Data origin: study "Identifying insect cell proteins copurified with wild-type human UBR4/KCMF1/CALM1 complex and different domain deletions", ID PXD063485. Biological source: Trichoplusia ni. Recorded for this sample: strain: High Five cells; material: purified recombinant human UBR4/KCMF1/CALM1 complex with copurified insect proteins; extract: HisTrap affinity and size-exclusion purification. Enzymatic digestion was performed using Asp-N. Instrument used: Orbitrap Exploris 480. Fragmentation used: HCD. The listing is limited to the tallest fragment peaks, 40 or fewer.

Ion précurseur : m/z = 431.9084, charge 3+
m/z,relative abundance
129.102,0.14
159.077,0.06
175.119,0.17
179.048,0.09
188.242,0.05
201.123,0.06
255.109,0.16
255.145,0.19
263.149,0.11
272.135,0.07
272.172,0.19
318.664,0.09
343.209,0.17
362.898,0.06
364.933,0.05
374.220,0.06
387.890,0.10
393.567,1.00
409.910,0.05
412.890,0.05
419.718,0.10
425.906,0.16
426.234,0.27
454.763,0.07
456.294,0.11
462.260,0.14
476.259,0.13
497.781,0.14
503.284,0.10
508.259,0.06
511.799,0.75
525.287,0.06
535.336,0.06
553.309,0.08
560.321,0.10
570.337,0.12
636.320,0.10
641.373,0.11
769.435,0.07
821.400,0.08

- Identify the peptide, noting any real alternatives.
  #1 DRPRQANLAPR (99%)

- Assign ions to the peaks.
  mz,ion
393.57,y10+++
511.80,y9++
426.23,precursor-NH3+++
272.17,y2
255.15,y2-NH3
175.12,y1
343.21,y3
425.91,precursor-H2O+++
255.11,b2-NH3
476.26,b8++
570.34,y5
263.15,b4++
641.37,y6
456.29,y4
419.72,b7++
503.28,y9-NH3++
636.32,b5-NH3
318.66,b5-NH3++
553.31,y5-NH3
821.40,b7-NH3
272.14,b2
769.44,y7
525.29,b4
508.26,b4-NH3